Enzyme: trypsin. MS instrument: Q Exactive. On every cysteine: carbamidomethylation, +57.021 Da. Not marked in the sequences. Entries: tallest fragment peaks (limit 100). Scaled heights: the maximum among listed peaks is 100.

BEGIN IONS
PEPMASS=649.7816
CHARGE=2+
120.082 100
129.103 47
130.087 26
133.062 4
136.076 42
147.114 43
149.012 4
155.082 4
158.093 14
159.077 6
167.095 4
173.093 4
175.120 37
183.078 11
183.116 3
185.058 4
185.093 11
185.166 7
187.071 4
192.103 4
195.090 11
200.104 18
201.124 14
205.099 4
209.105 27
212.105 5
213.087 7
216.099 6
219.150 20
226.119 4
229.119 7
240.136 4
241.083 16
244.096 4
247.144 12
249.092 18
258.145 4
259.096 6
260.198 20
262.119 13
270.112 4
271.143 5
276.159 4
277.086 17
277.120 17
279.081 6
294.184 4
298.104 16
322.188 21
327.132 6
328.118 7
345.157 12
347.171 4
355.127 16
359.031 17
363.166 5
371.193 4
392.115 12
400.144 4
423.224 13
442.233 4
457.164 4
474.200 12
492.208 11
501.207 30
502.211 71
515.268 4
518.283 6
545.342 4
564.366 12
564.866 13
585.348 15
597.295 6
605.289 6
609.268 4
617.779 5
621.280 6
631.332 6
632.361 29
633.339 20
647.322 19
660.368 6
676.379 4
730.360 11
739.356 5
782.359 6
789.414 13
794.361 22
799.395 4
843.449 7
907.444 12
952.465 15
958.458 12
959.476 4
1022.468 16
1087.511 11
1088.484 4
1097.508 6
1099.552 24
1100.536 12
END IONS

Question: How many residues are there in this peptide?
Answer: Number of residues: 10.

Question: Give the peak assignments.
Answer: 129.103 [y1-H2O] | 147.114 [y1] | 130.087 [y1-NH3] | 794.361 [y6] | 260.198 [y2] | 647.322 [y5] | 249.092 [a2] | 277.086 [b2] | 1022.468 [y8] | 392.115 [b3] | 907.444 [y7] | 730.360 [y6-CH4SO] | 1087.511 [y9-CH4SO] | 213.087 [b2-CH4SO] | 843.449 [y7-CH4SO] | 518.283 [y4] | 617.779 [parent-CH4SO++]

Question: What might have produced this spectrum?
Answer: M(ox)EDLM(ox)EEEIK
Confidence: firm, 99%

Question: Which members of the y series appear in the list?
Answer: y1, y2, y4, y5, y6, y7 and y8.

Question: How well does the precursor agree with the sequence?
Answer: Using the theoretical m/z of 649.7782, one obtains an error of +5.3 ppm.

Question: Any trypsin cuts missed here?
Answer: No site was missed.